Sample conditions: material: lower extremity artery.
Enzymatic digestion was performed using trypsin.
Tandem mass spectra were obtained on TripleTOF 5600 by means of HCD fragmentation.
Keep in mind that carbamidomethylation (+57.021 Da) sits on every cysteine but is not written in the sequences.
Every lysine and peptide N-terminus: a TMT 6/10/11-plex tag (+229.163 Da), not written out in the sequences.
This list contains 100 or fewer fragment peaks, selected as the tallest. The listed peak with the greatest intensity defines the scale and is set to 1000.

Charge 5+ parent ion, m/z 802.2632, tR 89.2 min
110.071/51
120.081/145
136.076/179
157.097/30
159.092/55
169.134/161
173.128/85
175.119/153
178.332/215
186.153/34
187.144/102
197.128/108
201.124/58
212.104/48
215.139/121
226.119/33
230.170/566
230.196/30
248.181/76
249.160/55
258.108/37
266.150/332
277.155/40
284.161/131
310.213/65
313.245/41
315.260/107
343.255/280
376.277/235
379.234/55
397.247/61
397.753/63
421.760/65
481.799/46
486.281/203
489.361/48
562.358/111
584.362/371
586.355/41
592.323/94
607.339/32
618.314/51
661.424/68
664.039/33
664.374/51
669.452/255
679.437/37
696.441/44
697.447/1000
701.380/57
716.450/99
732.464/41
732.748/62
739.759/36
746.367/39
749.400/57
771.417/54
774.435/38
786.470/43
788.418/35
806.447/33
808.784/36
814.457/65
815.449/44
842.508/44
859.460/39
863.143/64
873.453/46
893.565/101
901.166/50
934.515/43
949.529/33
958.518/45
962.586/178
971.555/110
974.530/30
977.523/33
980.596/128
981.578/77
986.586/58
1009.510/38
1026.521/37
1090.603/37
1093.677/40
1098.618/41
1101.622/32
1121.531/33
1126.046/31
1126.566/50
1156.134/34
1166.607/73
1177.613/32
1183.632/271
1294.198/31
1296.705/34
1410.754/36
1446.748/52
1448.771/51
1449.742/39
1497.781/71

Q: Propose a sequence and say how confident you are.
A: LPSGLPVSLLTLYLDNNKISNIPDEYFKR (confidence 99%)

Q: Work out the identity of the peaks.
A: 120.081 F immonium, 136.076 Y immonium, 169.134 int PV-CO, 173.128 int SL-CO, 175.119 y_1, 187.144 int LT-CO, 197.128 int PV, 201.124 int SL, 215.139 int LT, 230.170 intact tag, 249.160 int LY-CO, 266.150 int PVS-H2O, 277.155 int LY, 284.161 int PVS, 310.213 int LPV, 315.260 a_1, 343.255 b_1, 397.247 int LPVS, 421.760 y_4^2+, 486.281 y_5^2+, 584.362 b_4, 586.355 int NNK, 592.323 y_7^2+, 669.452 a_5, 679.437 y_3, 697.447 b_5, 701.380 int DNNK, 732.748 y_14^3+, 749.400 y_10^2+, 808.784 y_16^3+, 842.508 y_4, 863.143 y_17^3+, 893.565 b_7, 934.515 y_19^3+, 962.586 b_8-H2O, 971.555 y_5, 980.596 b_8, 1093.677 b_9, 1098.618 y_14^2+, 1156.134 y_15^2+, 1166.607 y_7-NH3, 1183.632 y_7, 1294.198 y_17^2+, 1296.705 y_8, 1410.754 y_9, 1497.781 y_10